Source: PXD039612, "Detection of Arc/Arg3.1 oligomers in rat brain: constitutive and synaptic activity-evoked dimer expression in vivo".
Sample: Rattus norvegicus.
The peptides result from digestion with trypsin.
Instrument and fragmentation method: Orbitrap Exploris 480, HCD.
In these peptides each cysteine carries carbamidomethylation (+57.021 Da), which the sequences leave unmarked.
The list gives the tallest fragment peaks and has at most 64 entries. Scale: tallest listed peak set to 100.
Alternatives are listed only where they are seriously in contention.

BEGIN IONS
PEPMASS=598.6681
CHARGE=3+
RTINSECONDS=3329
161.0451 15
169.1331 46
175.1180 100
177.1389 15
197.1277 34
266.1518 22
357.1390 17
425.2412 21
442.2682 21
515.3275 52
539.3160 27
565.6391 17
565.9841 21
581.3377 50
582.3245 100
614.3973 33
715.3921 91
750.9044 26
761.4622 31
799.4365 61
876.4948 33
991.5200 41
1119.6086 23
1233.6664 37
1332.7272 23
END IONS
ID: VPPAPVNKDDFVLVQR
How sure: confident
Modifications: none
From protein: Coiled-coil and C2 domain-containing protein 1A (Cc2d1a, Q66HA5)
Protein's organism: Rattus norvegicus
Observed mass: 1792.982 Da
Stretches of unproven order: V1-P2, L13-Q15
Labelled peaks:
mz,ion
175.1180,y1
515.3275,y4
614.3973,y5
761.4622,y6
876.4948,y7
991.5200,y8
1119.6086,y9
1233.6664,y10
1332.7272,y11
715.3921,y12(2+)
750.9044,y13(2+)
799.4365,y14(2+)
197.1277,b2
169.1331,a2
266.1518,internal PPA